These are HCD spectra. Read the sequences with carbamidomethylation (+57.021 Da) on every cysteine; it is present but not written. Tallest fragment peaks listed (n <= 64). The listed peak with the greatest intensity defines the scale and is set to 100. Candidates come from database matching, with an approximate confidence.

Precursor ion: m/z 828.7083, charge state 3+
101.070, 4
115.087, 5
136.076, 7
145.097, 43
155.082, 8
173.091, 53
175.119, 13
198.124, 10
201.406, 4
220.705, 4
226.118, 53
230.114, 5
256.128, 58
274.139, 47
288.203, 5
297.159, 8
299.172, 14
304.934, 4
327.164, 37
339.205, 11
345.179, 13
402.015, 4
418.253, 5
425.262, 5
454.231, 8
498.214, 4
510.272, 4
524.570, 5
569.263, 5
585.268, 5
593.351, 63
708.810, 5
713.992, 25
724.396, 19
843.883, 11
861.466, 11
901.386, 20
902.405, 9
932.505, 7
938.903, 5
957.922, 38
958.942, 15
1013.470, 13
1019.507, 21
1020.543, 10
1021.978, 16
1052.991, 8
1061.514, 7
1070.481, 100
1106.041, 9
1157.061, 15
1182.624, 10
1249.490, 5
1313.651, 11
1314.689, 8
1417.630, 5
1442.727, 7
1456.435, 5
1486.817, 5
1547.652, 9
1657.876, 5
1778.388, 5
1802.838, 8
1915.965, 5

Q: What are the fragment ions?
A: 101.07 immonium Q, 136.08 immonium Y, 145.10 a2, 155.08 b2-18, 173.09 b2, 175.12 y1, 198.12 int. PQ-28, 226.12 int. PQ, 256.13 b3-18, 274.14 b3, 288.20 y2, 297.16 int. APQ, 327.16 b4-18, 339.21 int. PQL, 345.18 b4, 425.26 y3, 454.23 int. PQLD, 510.27 y9(2+), 593.35 y5, 724.40 y6, 843.88 y14(2+), 861.47 y7, 901.39 y15(2+), 932.51 y8, 957.92 y16(2+), 1019.51 y9, 1070.48 y18(2+)

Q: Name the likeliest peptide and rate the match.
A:
- TATAPQLDDEEMYSAHMPAHLR (0.99)

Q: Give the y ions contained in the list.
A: y1, y2, y3, y5, y6, y7, y8, y9, y14, y15, y16 and y18.